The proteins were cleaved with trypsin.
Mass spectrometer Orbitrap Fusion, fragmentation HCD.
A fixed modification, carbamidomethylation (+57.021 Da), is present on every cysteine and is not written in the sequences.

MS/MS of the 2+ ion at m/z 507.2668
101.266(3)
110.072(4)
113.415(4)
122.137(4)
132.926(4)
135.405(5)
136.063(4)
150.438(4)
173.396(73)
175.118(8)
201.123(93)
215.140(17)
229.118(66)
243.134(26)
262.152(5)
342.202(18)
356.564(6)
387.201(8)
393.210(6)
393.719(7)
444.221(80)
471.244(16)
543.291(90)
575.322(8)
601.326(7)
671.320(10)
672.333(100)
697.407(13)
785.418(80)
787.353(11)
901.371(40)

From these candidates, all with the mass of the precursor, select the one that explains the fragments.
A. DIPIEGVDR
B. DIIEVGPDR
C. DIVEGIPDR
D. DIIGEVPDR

(B)

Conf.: confident
Annotated peaks:
ion	m/z
y1	175.118
a2	201.123
internal IE-CO	215.140
b2	229.118
internal IE	243.134
b3	342.202
y3	387.201
y7(2+)	393.210
y4	444.221
b4	471.244
y5	543.291
y6	672.333
y7	785.418